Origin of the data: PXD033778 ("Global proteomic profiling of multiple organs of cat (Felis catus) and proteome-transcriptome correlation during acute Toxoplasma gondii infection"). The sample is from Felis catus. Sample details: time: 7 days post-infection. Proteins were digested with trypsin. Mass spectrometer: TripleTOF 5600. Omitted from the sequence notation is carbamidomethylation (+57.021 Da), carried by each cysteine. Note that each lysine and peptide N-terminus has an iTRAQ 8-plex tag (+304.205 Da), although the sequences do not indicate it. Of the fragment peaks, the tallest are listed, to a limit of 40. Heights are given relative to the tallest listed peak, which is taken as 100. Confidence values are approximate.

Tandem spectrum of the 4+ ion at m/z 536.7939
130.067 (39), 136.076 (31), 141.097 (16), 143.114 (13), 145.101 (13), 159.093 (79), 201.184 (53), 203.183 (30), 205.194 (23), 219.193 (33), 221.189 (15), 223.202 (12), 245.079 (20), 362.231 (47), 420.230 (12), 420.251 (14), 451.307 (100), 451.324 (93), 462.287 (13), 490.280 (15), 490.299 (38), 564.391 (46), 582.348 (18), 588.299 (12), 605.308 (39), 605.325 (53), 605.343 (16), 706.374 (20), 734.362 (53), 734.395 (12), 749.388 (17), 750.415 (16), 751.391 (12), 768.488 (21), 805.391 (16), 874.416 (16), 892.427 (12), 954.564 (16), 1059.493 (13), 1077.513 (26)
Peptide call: GQDEASAGGLWGFIK, probability 0.99
Molecular formula: C83[13C]14H150N24[15N]2O28; Monoisotopic mass: 2143.1523 Da; Share of listed intensity explained: 47%; Bond coverage: 11 of 14; From protein: Non-canonical purine NTP phosphatase/PRRC1 domain-containing protein (PRRC1, A0ABI7YVQ3); Residues: 202-216; Species: Felis catus; Neutral mass: 2143.146 Da; Order taken from the database: A7-G9, G12-F13
Peak labels: y1 at 451.32, y2 at 564.39, y4 at 768.49, y5 at 954.56, b1 at 362.23, b2 at 490.30, b3 at 605.33, b4 at 734.36, b5 at 805.39, b6 at 892.43, b9 at 1077.51, b3-NH3 at 588.30, b6-H2O at 874.42, b9-H2O at 1059.49, immonium W at 159.09